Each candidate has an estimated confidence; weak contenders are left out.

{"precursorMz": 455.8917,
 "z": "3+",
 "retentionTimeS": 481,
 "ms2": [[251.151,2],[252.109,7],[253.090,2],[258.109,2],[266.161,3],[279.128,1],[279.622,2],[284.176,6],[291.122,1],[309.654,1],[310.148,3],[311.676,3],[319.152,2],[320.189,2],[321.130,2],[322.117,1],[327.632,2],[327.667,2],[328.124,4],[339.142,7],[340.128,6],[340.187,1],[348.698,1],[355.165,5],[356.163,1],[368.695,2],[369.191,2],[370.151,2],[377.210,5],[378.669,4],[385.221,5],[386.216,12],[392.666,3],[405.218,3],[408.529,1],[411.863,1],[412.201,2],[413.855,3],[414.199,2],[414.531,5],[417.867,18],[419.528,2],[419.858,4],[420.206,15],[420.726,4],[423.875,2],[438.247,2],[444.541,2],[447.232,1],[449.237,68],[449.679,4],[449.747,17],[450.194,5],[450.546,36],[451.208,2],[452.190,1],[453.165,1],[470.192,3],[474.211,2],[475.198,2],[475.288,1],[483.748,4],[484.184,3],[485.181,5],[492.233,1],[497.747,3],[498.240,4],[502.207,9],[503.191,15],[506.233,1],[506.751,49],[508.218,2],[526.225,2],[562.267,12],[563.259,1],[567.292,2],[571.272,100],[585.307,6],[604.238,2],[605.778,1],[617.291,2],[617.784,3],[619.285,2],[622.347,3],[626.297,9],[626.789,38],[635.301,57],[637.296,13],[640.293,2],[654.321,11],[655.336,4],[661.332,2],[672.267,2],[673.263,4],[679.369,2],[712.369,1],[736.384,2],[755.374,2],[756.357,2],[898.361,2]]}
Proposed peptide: PQENGSGGPRPGGR
Match probability: 0.99
Modified residues: none | Molecular formula: C54H88N22O20 | Precursor mass error: -0.9 ppm | Neutral mass: 1364.653 Da
Peak annotations:
y6-NH3++ 311.676
y6++ 320.189
y7-NH3++ 340.187
y7++ 348.698
b3 355.165
y8-NH3++ 368.695
y4-NH3 369.191
y8++ 377.210
y4 386.216
y9++ 420.726
y10++ 449.237
y11-NH3++ 497.747
b5-H2O 508.218
b5 526.225
y12-NH3++ 562.267
y6-NH3 622.347
y13-NH3++ 626.297
y7-NH3 679.369
y8-NH3 736.384

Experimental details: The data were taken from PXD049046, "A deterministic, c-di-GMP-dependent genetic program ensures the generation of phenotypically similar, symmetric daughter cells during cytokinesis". The sample is from Myxococcus xanthus. The sample: material: cells; treatment: biotin 100 µM and cephalexin 35 µg/ml; time: 4 h; medium: 1% CTT liquid medium; extract: streptavidin enrichment of biotinylated proteins, on-bead tryptic digest. Peptides were produced with trypsin as the protease. Fragmentation: HCD; instrument: Orbitrap Exploris 480.